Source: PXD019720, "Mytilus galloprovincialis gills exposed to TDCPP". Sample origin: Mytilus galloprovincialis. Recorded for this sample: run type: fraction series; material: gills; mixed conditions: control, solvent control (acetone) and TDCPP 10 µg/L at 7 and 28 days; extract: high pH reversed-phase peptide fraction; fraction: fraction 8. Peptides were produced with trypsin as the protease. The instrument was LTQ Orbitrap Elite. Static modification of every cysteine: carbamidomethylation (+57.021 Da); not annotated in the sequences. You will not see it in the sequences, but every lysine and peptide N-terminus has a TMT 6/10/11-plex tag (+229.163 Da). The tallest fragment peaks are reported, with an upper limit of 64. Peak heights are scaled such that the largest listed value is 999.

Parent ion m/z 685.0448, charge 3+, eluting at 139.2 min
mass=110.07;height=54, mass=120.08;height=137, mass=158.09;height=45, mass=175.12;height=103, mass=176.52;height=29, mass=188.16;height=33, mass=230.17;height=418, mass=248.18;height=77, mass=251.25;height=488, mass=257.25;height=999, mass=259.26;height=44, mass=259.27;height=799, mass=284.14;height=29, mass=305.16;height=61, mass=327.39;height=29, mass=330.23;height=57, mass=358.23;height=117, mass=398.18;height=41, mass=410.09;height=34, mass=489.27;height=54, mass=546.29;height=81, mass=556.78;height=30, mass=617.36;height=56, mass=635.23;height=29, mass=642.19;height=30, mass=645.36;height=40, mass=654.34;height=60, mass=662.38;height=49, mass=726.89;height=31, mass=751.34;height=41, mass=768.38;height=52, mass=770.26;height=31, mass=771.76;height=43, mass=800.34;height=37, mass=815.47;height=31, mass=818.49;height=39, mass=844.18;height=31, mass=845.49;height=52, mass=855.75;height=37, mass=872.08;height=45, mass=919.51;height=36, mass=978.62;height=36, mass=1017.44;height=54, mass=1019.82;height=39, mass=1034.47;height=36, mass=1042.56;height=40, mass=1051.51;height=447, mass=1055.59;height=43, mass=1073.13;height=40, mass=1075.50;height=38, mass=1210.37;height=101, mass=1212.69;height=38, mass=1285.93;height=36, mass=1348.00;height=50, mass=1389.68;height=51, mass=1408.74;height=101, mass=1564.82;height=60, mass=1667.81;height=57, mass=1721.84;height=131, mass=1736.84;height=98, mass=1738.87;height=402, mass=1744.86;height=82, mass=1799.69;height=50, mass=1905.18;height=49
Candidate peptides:
1. QMGVKPWNFGQFR (prob. 0.99)
Modified residues: only the fixed ones | Chemical formula: C90[13C]8H147N23[15N]2O21S | Theoretical neutral mass: 2052.1133 Da | Mass error: -0.4 ppm | Matched intensity: 27% | Organism: Mytilus galloprovincialis | Measured neutral mass: 2052.113 Da
Assignments: 120.08 -> immonium F, 158.09 -> y(1)-NH3, 175.12 -> y(1), 230.17 -> whole tag, 305.16 -> y(2)-NH3, 330.23 -> a(1), 358.23 -> b(1), 398.18 -> int PWN, 489.27 -> b(2), 546.29 -> b(3), 617.36 -> a(4), 645.36 -> b(4), 654.34 -> y(5), 751.34 -> y(6)-NH3, 768.38 -> y(6), 1051.51 -> y(8)